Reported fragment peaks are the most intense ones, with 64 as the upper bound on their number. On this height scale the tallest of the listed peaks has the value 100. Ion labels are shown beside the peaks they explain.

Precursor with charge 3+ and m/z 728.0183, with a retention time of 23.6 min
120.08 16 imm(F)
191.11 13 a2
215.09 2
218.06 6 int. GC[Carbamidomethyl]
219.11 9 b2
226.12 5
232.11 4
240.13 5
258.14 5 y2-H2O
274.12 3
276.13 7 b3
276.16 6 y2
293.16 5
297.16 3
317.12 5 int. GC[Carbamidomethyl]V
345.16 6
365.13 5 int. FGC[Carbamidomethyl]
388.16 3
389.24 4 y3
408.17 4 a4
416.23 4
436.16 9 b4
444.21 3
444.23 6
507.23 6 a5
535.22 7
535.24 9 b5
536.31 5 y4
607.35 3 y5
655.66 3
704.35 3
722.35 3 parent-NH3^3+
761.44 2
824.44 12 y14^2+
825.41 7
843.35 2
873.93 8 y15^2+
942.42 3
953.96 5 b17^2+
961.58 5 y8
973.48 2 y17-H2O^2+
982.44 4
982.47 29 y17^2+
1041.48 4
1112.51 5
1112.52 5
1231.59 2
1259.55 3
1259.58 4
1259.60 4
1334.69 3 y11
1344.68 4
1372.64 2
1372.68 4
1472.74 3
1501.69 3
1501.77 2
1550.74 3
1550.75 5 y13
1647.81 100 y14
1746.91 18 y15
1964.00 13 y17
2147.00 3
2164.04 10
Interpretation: AFGC[Carbamidomethyl]VPTDEEDRVVAFLEK, firm, 99%
PTMs: carbamidomethylation on C4 | Molecular formula: C96H148N24O32S | Bonds covered: 11 of 18 | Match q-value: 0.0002 | Precursor neutral mass: 2181.033 Da | Residues whose order the peaks leave open: A1-F2, T7-D8, E9-D11, R12-V14, E18-K19

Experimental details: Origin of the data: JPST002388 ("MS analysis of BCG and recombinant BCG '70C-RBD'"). Recorded for this sample: organism: Mycobacterium bovis BCG; medium: Sauton medium; extract: SDS-PAGE gel band, in-gel trypsin digest. Enzyme used for proteolysis: trypsin. The data come from TripleTOF 5600.